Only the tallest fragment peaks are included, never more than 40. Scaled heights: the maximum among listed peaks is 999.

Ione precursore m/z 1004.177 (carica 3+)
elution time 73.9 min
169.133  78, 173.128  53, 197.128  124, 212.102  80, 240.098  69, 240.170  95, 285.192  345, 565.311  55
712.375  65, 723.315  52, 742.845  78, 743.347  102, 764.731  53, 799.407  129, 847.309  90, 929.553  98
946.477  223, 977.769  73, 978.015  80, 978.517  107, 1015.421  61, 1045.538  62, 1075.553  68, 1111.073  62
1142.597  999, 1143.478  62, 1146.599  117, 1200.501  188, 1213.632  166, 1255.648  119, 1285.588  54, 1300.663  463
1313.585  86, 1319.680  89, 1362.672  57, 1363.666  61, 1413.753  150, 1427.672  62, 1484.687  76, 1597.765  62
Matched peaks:
ion	m/z
PV-CO internal	169.133
PV internal	197.128
b2	285.192
y4	565.311
y5	712.375
PPFYAM(+15.99) internal	723.315
b12++	742.845
b12++ isotope	743.347
y6	799.407
y7	946.477
y8	1045.538
y9	1142.597
y10	1213.632
y11	1300.663
y23++	1363.666
y12	1413.753
b11	1427.672
b12	1484.687
b13	1597.765
Interpretation: (+57.02)-VKPPFYAM(+15.99)YEQGLISAPVFSFYLNR [0.45]; or VK(+57.02)PPFYAM(+15.99)YEQGLISAPVFSFYLNR [0.25]
These differ only in where the modification sits.
Neutral mass: 3009.509 Da

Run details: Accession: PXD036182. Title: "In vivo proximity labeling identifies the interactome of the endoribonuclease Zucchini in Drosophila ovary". Sample species: Drosophila melanogaster. Sample details: material: ovary; genotype: transgenic Zucchini-TurboID; treatment: bait: Zucchini-TurboID; extract: streptavidin-enriched biotinylated peptides. Proteins were cut into peptides with trypsin. Precursors were fragmented using HCD; instrument: Orbitrap Eclipse.